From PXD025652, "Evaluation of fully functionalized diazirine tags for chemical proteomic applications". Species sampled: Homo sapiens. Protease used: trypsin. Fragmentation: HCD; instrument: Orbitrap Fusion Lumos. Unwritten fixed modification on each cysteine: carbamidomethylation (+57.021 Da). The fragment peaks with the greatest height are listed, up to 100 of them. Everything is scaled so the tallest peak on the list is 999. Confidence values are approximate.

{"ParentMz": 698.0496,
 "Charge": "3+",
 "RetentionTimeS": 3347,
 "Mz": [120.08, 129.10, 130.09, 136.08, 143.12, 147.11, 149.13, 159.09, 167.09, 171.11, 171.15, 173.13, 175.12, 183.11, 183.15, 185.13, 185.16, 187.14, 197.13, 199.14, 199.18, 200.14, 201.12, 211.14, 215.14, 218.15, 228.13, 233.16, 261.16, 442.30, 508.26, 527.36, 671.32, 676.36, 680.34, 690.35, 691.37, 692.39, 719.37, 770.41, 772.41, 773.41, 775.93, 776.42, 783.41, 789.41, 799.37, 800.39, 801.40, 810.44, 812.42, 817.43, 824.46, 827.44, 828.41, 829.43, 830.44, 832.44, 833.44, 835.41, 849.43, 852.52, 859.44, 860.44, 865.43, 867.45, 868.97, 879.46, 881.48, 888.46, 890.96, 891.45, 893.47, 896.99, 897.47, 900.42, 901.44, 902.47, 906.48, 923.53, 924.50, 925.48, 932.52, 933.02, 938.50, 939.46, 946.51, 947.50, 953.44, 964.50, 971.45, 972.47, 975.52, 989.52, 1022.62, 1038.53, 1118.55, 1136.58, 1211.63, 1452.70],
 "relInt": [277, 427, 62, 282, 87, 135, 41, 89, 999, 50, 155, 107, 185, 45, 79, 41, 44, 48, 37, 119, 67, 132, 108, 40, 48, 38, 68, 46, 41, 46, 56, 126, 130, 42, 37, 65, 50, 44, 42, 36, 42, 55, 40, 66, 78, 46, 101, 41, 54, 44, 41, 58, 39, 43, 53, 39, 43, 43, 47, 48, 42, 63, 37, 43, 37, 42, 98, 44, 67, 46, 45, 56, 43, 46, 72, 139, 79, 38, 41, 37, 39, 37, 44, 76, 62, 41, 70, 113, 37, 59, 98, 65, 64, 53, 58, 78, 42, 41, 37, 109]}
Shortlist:
#1 VVLSKLPIGDVATQYFADR - 0.99
Molecular formula: C96H154N24O28
Mass error: -4.5 ppm
Intensity explained: 29%
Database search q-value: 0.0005
Source protein: T-complex protein 1 subunit eta (CCT7, Q99832)
Protein positions: 288-306
Species: Homo sapiens
Measured neutral mass: 2091.127 Da
Residues the ladder does not order: S4-K5, P7-D10, F16-D18
Ions assigned:
- 120.08: Imm-F
- 136.08: Imm-Y
- 171.15: a2
- 175.12: y1
- 199.14: b2
- 442.30: int LSKL
- 508.26: y4
- 527.36: b5
- 671.32: y5
- 692.39: prec-NH3(3+)
- 783.41: y14(2+)
- 799.37: y6
- 890.96: y16(2+)
- 900.42: y7
- 938.50: y17-H2O(2+)
- 947.50: y17(2+)
- 953.44: y8-H2O
- 971.45: y8
- 1022.62: b10
- 1452.70: y13